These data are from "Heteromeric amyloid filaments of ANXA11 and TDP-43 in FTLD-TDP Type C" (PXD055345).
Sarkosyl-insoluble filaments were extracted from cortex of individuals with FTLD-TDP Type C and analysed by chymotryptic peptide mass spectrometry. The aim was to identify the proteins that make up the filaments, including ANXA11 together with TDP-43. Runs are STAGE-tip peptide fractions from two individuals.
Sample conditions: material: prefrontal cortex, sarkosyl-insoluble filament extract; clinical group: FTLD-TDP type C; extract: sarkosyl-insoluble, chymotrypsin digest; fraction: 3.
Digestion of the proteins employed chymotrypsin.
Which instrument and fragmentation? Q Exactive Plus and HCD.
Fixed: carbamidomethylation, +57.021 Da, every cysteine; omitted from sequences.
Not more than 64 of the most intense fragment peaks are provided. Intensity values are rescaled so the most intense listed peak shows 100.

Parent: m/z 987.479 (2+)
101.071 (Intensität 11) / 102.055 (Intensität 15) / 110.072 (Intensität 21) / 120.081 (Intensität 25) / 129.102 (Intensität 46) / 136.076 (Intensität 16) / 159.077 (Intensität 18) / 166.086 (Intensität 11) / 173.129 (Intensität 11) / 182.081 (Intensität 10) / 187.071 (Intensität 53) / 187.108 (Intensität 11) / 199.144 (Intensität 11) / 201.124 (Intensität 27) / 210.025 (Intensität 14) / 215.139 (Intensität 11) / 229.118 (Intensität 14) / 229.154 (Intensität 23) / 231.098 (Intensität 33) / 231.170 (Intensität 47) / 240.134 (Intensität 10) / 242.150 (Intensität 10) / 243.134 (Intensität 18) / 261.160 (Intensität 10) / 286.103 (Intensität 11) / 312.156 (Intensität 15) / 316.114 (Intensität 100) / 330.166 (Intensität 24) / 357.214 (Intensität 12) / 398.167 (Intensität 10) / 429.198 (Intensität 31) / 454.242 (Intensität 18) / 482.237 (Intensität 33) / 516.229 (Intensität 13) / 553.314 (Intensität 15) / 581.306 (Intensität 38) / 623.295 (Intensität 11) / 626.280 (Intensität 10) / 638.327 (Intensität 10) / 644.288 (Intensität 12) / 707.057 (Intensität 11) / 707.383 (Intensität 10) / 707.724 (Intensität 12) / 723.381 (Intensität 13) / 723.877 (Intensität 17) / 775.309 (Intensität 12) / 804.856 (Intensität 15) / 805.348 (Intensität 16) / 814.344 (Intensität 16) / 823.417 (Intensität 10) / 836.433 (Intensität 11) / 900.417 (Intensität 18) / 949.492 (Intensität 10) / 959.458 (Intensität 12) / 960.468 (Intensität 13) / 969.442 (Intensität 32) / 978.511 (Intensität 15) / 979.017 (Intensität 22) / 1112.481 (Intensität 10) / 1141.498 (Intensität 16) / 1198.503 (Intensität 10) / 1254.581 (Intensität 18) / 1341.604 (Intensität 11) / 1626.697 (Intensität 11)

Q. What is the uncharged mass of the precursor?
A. Using (m/z − 1.00728) × 2, the mass is 1972.943 Da.

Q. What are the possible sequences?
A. DAELSQMQTHISDTSVVL
Estimated confidence: 0.99

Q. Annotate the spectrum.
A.
101.071,imm(Q)
102.055,imm(E)
110.072,imm(H)
159.077,a2
187.071,b2
231.170,y2
312.156,int(ELS-18)
316.114,b3
330.166,int(ELS)
429.198,b4
516.229,b5
626.280,b6-18
644.288,b6
814.344,b15-17^2
1141.498,b10
1254.581,b11
1341.604,b12
1626.697,b15-18

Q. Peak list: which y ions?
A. y2.

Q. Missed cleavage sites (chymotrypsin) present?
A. Uncut after L4; total 1.